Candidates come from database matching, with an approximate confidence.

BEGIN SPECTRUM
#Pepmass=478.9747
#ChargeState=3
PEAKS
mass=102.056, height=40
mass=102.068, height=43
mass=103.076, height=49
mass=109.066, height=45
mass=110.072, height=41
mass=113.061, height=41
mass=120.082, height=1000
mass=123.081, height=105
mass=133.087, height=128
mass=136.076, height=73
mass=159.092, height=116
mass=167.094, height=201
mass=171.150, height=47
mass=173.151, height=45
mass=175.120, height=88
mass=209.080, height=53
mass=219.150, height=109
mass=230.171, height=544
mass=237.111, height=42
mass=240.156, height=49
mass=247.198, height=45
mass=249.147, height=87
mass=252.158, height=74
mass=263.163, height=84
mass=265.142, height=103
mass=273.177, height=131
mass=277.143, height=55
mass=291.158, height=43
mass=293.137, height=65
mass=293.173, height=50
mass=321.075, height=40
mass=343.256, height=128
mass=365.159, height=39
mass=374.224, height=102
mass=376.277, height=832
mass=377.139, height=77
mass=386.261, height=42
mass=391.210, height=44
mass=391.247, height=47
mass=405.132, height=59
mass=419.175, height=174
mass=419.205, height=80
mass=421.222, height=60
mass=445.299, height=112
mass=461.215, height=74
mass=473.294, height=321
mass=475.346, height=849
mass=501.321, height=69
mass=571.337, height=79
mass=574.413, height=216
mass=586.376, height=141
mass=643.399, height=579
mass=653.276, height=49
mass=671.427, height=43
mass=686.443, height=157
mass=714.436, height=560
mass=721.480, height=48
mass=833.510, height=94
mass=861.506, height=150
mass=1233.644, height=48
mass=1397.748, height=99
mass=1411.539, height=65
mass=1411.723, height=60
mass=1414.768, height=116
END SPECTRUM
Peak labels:
| m/z | ion |
|---|---|
| 120.08 | immonium F |
| 230.17 | intact tag |
| 374.22 | b2 |
| 376.28 | y1 |
| 445.30 | a3 |
| 473.29 | b3 |
| 475.35 | y2 |
| 574.41 | y3 |
| 586.38 | b4 |
| 643.40 | b5 |
| 686.44 | a6 |
| 714.44 | b6 |
| 721.48 | y4 |
| 833.51 | a7 |
| 861.51 | b7 |
Candidates:
* [+229.1629]-GSVIGAFVVK[+229.1629]: secure, 99%
Modifications: a TMT 6/10/11-plex tag on the N-terminus and a TMT 6/10/11-plex tag on K10 | Share of listed intensity explained: 62% | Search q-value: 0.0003 | Protein: ABC-type transporter, periplasmic component: HAAT family (H16_A3630, Q0K5N4) | Organism: Cupriavidus necator

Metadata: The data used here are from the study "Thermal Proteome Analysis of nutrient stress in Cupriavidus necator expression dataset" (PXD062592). The sample comes from Cupriavidus necator H16. Sample details: strain: H16; material: cells. Cleaved with trypsin. Data were collected on Q Exactive. Processing: isotope clusters collapsed and converted to charge 1; other peaks left as measured.